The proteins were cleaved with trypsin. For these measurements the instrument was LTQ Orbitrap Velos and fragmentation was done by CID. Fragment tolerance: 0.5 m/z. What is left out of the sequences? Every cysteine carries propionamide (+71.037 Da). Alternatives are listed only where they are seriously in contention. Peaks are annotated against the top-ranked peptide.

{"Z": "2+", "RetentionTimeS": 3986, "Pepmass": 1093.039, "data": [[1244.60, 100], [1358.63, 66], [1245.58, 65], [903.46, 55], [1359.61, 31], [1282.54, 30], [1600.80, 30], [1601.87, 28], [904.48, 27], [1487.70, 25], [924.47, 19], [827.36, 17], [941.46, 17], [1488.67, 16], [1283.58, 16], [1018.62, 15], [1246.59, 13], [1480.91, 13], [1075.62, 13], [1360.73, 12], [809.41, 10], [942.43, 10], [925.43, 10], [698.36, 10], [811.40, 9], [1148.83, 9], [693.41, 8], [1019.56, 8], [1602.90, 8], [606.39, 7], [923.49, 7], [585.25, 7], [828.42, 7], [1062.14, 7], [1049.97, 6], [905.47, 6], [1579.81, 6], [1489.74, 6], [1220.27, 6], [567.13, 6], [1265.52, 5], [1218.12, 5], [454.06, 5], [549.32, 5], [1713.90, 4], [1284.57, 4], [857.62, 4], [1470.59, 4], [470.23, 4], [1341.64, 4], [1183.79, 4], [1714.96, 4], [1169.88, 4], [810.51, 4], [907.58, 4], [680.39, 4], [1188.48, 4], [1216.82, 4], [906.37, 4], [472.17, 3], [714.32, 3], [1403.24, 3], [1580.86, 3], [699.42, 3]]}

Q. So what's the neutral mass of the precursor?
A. 2184.063 Da; that is (m/z − 1.00728) times 2.

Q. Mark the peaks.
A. 1244.60 (y12), 1358.63 (y13), 1245.58 (y12 M+1), 903.46 (y9), 1359.61 (y13 M+1), 1282.54 (b12), 1600.80 (y15), 1601.87 (y15 M+1), 904.48 (y9 M+1), 1487.70 (y14), 924.47 (b9-NH3), 827.36 (b8), 941.46 (b9), 1488.67 (y14 M+1), 1283.58 (b12 M+1), 1018.62 (y10), 809.41 (b8-H2O), 942.43 (b9 M+1), 925.43 (b9-NH3 M+1), 698.36 (b7), 693.41 (y7), 1019.56 (y10 M+1), 606.39 (y6), 923.49 (b9-H2O), 585.25 (b6), 828.42 (b8 M+1), 1579.81 (b15), 567.13 (b6-H2O), 1265.52 (b12-NH3), 454.06 (b5-H2O), 549.32 (y5), 1713.90 (y16), 857.62 (y16^2), 1470.59 (y14-NH3), 1341.64 (y13-NH3), 1714.96 (y16 M+1), 810.51 (b8-H2O M+1), 680.39 (b7-H2O), 472.17 (b5), 1580.86 (b15 M+1), 699.42 (b7 M+1)

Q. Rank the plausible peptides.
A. GEGDLILENPEDPLSGGMTIK [confident, 99%]